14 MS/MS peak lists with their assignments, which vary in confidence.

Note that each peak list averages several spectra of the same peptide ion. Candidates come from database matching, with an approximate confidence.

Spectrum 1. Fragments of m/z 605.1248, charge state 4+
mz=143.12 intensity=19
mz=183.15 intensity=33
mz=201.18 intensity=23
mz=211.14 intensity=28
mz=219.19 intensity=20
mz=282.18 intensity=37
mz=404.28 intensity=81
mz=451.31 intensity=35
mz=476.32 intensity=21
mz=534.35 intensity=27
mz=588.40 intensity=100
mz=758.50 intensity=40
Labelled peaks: {"451.31": "y1 +K(itraq8)", "404.28": "b1 +(itraq8)-V", "588.40": "b3 +AI", "758.50": "b5 +LG", "534.35": "y2-CH4SO", "183.15": "int(PL-CO)", "211.14": "int(PL)", "282.18": "int(PLA)"}
Plausible peptides:
1) (itraq8)-VAILGAAGGIGQPLALLM(ox)K(itraq8) (tentative)

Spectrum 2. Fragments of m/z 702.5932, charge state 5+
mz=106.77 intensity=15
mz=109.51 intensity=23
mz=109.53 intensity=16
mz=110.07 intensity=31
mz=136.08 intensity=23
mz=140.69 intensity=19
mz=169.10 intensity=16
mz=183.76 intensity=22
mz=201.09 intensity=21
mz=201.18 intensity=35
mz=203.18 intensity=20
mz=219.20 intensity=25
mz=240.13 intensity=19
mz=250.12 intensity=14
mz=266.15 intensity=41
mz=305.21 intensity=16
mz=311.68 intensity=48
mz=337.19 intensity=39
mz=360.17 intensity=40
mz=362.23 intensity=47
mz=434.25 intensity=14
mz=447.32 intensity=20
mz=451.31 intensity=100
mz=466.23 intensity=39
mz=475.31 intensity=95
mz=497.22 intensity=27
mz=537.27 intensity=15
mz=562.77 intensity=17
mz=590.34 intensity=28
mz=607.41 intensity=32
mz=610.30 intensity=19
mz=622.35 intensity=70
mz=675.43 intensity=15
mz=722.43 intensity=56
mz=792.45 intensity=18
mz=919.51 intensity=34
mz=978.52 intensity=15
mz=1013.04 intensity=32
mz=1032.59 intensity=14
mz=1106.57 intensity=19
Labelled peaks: {"451.31": "y1 +K(itraq8)", "607.41": "y3 +GV", "722.43": "y4 +N(deam)", "362.23": "b1 +(itraq8)-G", "475.31": "b2 +I", "622.35": "b3 +M(ox)", "792.45": "b5 +LG", "978.52": "b7 +AD", "1106.57": "b8 +Q", "1013.04": "b16(2+)", "447.32": "a2", "169.10": "int(PA)", "201.09": "int(AE)", "240.13": "int(PAA)", "266.15": "int(PPA)", "337.19": "int(PPAA)", "466.23": "int(PPAAE)", "497.22": "int(HMLD)", "537.27": "int(PPAAEA)", "110.07": "immonium H", "305.21": "intact tag"}
Plausible peptides:
1) (itraq8)-GIM(ox)LGADQPVILHMLDIPPAAEALN(deam)GVK(itraq8) (good)

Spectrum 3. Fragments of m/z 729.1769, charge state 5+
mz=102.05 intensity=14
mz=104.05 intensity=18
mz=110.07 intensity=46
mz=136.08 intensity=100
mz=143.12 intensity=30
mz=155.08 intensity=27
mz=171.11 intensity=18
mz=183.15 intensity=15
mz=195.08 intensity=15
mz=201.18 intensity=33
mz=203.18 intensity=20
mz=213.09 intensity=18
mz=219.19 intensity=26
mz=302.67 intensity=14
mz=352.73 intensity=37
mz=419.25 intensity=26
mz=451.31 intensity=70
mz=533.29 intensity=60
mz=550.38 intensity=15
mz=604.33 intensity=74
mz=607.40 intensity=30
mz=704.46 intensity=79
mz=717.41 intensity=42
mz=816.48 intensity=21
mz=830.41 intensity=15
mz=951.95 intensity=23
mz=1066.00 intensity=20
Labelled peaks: {"451.31": "y1 +K(itraq8)", "550.38": "y2 +V", "607.40": "y3 +G", "704.46": "y4 +P", "352.73": "y4(2+)", "419.25": "b1 +(itraq8)-N", "533.29": "b2 +N", "604.33": "b3 +A", "717.41": "b4 +I", "816.48": "b5 +V", "830.41": "b12(2+)", "951.95": "b14(2+) +NE", "1066.00": "b16(2+) +ID", "143.12": "int(IG-CO)", "155.08": "int(PG)", "171.11": "int(IG)", "102.05": "immonium E", "104.05": "immonium M", "110.07": "immonium H", "136.08": "immonium Y"}
Plausible peptides:
1) (itraq8)-NNAIVC(cam)NIGHFDNEIDMLGLETYPGVK(itraq8) (good)

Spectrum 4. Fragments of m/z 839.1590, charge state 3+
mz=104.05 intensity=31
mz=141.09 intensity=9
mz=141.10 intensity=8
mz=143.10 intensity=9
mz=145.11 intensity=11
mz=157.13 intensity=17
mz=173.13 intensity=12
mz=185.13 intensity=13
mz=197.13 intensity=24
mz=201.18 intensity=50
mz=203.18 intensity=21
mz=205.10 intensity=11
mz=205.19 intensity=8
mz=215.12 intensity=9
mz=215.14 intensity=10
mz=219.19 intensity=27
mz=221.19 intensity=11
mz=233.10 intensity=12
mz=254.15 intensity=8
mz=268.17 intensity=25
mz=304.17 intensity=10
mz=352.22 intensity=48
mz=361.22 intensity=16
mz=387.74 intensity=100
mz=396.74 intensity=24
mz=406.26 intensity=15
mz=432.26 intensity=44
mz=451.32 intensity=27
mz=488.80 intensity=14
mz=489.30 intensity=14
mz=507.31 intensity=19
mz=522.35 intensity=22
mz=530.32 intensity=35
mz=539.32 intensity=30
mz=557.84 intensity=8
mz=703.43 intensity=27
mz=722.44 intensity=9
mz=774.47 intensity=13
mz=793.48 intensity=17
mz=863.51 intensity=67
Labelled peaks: {"451.32": "y1 +K(itraq8)", "522.35": "y2 +A", "406.26": "b1 +(itraq8)-T", "507.31": "b2 +T", "863.51": "b6", "489.30": "b2-H2O", "703.43": "b4-H2O", "774.47": "b5-H2O", "104.05": "immonium M"}
Plausible peptides:
1) (itraq8)-TTLTAALTMALASIGSSVAK(itraq8) (good)

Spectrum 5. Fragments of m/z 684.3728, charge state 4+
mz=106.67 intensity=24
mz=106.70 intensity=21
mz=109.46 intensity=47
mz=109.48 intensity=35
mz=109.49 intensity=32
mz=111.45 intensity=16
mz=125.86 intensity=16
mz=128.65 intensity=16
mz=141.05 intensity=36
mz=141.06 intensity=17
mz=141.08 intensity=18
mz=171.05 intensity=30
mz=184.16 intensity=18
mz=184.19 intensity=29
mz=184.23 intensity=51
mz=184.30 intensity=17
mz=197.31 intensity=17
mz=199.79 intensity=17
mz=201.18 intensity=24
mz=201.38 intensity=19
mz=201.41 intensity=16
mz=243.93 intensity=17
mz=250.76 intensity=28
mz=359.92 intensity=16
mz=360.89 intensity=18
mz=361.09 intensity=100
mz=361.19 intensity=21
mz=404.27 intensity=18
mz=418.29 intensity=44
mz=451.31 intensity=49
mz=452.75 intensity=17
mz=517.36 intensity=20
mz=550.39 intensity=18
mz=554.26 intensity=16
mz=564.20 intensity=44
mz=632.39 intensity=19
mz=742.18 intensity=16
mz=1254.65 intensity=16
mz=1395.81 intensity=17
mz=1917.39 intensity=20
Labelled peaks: {"451.31": "y1 +K(itraq8)", "550.39": "y2 +V", "418.29": "b1 +(itraq8)-L", "517.36": "b2 +V", "632.39": "b3 +D"}
Plausible peptides:
1) (itraq8)-LVDTNGAGDAFVGGFMSQLVK(itraq8) (good)

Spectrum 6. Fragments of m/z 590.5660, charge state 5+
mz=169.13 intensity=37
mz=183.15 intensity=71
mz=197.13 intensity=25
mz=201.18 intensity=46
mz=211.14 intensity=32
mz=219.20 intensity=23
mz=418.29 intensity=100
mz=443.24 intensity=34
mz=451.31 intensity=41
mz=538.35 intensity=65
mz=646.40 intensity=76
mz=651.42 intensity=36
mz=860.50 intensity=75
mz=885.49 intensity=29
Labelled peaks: {"451.31": "y1 +K(itraq8)", "538.35": "y2 +S", "651.42": "y3 +L", "418.29": "b1 +(itraq8)-L", "646.40": "b3 +ID", "860.50": "b5 +VD", "169.13": "int(VP-CO)", "183.15": "int(LP-CO)", "197.13": "int(VP)", "211.14": "int(LP)"}
Plausible peptides:
1) (itraq8)-LIDVDVPVIGGHAGITILPLLSK(itraq8) (good)

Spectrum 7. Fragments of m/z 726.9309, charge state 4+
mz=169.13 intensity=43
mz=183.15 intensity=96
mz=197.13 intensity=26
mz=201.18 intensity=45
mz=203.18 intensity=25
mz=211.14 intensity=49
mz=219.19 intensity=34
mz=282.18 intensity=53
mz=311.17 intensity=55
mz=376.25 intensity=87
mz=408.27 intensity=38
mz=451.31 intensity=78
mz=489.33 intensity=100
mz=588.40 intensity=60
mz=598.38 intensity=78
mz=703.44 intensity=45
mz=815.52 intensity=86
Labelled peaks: {"451.31": "y1 +K(itraq8)", "598.38": "y2 +F", "376.25": "b1 +(itraq8)-A", "489.33": "b2 +I", "588.40": "b3 +V", "815.52": "b5 +NL", "169.13": "int(PV-CO)", "183.15": "int(PI-CO)", "197.13": "int(PV)", "211.14": "int(PI)", "282.18": "int(PIA)", "311.17": "int(NPV)"}
Plausible peptides:
1) (itraq8)-AIVNLISNPVNSTVPIAAEVFK(itraq8) (tentative)
2) (itraq8)-AIVNIISNPVNSTVPIAAEVFK(itraq8) (speculative)
Mass alone cannot separate the I and L versions.

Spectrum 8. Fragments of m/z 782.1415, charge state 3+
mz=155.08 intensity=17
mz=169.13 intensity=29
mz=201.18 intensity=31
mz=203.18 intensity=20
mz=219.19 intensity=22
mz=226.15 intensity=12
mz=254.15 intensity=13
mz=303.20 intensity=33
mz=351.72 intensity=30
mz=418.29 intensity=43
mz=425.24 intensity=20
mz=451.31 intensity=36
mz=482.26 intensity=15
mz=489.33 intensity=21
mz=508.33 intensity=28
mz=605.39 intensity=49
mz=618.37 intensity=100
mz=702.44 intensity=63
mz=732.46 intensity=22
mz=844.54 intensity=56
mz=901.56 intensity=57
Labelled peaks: {"451.31": "y1 +K(itraq8)", "508.33": "y2 +G", "605.39": "y3 +P", "303.20": "y3(2+)", "702.44": "y4 +P", "351.72": "y4(2+)", "418.29": "b1 +(itraq8)-I", "489.33": "b2 +A", "618.37": "b3 +Q(deam)", "844.54": "b5 +II", "901.56": "b6 +G", "155.08": "int(GP)", "254.15": "int(GPV)", "425.24": "int(PVLD)"}
Plausible peptides:
1) (itraq8)-IAQ(deam)IIGPVLDVAFPPGK(itraq8) (firm)

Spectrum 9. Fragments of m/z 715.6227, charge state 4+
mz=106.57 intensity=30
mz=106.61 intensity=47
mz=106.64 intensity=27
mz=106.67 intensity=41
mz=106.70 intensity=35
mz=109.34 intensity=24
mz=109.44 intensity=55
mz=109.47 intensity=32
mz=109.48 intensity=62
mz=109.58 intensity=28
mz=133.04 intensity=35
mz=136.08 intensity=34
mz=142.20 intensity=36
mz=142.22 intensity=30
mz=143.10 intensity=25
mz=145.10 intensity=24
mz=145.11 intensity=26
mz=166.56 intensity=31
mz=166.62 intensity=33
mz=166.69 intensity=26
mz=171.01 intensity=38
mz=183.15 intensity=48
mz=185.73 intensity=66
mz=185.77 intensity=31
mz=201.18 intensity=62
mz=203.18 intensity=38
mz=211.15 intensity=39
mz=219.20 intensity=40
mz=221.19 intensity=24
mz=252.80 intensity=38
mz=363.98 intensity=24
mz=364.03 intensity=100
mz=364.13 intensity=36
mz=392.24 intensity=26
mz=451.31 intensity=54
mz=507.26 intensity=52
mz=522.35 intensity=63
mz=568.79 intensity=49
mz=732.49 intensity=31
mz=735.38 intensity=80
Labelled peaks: {"451.31": "y1 +K(itraq8)", "522.35": "y2 +A", "732.49": "y4 +PL", "392.24": "b1 +(itraq8)-S", "507.26": "b2 +D", "735.38": "b4 +LD", "133.04": "immonium C(cam)"}
Plausible peptides:
1) (itraq8)-SDLDIVSN(deam)ASC(cam)TTNC(cam)LAPLAK(itraq8) (tentative)
2) (itraq8)-SDLDIVSNASC(cam)TTN(deam)C(cam)LAPLAK(itraq8) (tentative)
Same sequence; the site is what is uncertain.

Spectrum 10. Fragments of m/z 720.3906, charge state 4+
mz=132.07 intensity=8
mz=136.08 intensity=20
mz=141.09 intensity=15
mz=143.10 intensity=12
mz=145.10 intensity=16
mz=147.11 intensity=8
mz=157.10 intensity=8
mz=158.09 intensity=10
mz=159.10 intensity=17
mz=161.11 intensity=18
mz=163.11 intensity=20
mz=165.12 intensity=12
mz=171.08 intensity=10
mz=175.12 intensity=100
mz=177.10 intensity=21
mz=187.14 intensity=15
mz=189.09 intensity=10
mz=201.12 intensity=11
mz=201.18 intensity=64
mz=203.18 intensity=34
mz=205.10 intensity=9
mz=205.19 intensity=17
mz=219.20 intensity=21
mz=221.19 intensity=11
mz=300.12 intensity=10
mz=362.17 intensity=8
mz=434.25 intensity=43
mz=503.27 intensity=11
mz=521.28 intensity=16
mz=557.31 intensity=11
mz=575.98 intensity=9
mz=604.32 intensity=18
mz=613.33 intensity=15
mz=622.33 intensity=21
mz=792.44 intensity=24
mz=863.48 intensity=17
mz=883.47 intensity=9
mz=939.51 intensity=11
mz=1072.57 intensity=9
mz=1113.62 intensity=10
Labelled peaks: {"175.12": "y1 +R", "1113.62": "y6", "557.31": "y6(2+)", "863.48": "y11(2+)", "575.98": "y11(3+)", "1072.57": "y15(2+)", "434.25": "b1 +(itraq8)-E", "521.28": "b2 +S", "622.33": "b3 +T", "792.44": "b5 +LG", "939.51": "b6 +F", "883.47": "b13(2+)", "158.09": "y1-NH3", "503.27": "b2-H2O", "604.32": "b3-H2O", "171.08": "int(ST-H2O)", "177.10": "int(GF-CO)", "189.09": "int(ST)", "205.10": "int(GF)", "362.17": "int(FVD)", "136.08": "immonium Y"}
Plausible peptides:
1) (itraq8)-ESTLGFVDLLRDDYVEK(itraq8)DR (firm)

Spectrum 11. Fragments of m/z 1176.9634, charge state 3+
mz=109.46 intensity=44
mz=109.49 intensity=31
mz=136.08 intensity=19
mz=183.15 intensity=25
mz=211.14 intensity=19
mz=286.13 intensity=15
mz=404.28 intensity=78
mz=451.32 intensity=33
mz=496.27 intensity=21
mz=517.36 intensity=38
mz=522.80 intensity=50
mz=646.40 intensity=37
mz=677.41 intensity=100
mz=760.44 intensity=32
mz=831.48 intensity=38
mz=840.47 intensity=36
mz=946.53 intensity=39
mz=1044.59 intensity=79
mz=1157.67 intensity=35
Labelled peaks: {"451.32": "y1 +K(itraq8)", "677.41": "y3 +PE", "840.47": "y4 +Y", "404.28": "b1 +(itraq8)-V", "517.36": "b2 +I", "646.40": "b3 +E", "760.44": "b4 +N", "831.48": "b5 +A", "1044.59": "b7 +NV", "1157.67": "b8 +I", "183.15": "int(PL-CO)", "211.14": "int(PL)", "496.27": "int(PLLGD)", "136.08": "immonium Y"}
Plausible peptides:
1) (itraq8)-VIENANVIMATYEDPLLGDVQVYPEK(itraq8) (good)

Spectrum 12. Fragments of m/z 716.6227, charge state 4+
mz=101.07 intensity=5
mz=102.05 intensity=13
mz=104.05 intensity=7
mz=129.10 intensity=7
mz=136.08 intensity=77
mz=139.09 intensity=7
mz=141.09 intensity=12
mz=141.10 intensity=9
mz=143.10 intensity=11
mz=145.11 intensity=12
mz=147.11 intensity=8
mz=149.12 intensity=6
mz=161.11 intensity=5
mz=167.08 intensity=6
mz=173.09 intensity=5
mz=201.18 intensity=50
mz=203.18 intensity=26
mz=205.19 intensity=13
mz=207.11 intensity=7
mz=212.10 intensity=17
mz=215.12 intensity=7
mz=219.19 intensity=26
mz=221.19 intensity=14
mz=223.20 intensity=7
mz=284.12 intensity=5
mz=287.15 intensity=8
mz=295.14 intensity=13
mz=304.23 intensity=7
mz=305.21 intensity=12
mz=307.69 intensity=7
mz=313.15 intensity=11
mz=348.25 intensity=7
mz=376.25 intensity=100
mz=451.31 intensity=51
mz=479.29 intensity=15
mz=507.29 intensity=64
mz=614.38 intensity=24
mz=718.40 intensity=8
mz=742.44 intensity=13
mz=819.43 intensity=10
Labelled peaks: {"451.31": "y1 +K(itraq8)", "614.38": "y2 +Y", "307.69": "y2(2+)", "742.44": "y4 +GA", "376.25": "b1 +(itraq8)-A", "507.29": "b2 +M", "819.43": "b5 +PNT", "348.25": "a1", "479.29": "a2", "173.09": "int(TA)", "212.10": "int(PN)", "284.12": "int(PAD)", "295.14": "int(PNT-H2O)", "313.15": "int(PNT)", "102.05": "immonium E", "104.05": "immonium M", "136.08": "immonium Y", "305.21": "intact tag"}
Plausible peptides:
1) (itraq8)-AMPNTLMFRPADGNETAGAYK(itraq8) (good)

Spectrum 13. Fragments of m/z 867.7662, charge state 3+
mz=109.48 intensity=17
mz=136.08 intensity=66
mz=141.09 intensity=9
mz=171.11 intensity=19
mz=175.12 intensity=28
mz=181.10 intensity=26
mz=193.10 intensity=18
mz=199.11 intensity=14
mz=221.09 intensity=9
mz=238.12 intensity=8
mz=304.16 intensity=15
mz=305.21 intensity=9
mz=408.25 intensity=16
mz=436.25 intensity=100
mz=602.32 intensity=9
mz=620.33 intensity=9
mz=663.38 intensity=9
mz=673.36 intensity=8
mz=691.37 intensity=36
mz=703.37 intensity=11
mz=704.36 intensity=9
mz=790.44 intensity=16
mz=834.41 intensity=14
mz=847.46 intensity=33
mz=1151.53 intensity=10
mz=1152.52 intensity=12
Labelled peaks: {"175.12": "y1 +R", "304.16": "y2 +E", "703.37": "y6", "834.41": "y7 +M", "1151.53": "y10 +STE", "436.25": "b1 +(itraq8)-M", "620.33": "b3 +PS", "691.37": "b4 +A", "790.44": "b5 +V", "847.46": "b6 +G", "602.32": "b3-H2O", "673.36": "b4-H2O", "408.25": "a1", "663.38": "a4", "171.11": "int(AV)", "181.10": "int(PT-H2O)", "193.10": "int(GY-CO)", "199.11": "int(PT)", "221.09": "int(GY)", "136.08": "immonium Y", "305.21": "intact tag", "1152.52": "y10 iso1"}
Plausible peptides:
1) (itraq8)-MPSAVGYQ(deam)PTLSTEMGTLQER (good)
2) (itraq8)-MPSAVGYQPTLSTEMGTLQ(deam)ER (speculative)
Same sequence; the site is what is uncertain.

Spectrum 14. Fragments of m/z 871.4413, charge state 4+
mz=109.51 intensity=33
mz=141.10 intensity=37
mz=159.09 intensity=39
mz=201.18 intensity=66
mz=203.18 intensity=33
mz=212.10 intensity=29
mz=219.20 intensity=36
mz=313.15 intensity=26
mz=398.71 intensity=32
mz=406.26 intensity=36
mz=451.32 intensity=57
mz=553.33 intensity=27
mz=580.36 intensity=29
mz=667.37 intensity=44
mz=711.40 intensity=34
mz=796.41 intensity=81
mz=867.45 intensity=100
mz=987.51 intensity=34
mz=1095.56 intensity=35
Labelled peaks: {"451.32": "y1 +K(itraq8)", "580.36": "y2 +E", "711.40": "y3 +M", "987.51": "y5 +FE", "406.26": "b1 +(itraq8)-T", "553.33": "b2 +F", "667.37": "b3 +N", "796.41": "b4 +E", "867.45": "b5 +A", "1095.56": "b7 +LD", "159.09": "immonium W"}
Plausible peptides:
1) (itraq8)-TFNEALDTTQTVIWNGPM(ox)GVFEMEK(itraq8) (tentative)
2) (itraq8)-TFNEALDTTQTVIW(ox)NGPMGVFEMEK(itraq8) (speculative)
Same sequence; the site is what is uncertain.

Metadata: Taxonomy: Arabidopsis thaliana. The spectra were recorded with HCD fragmentation.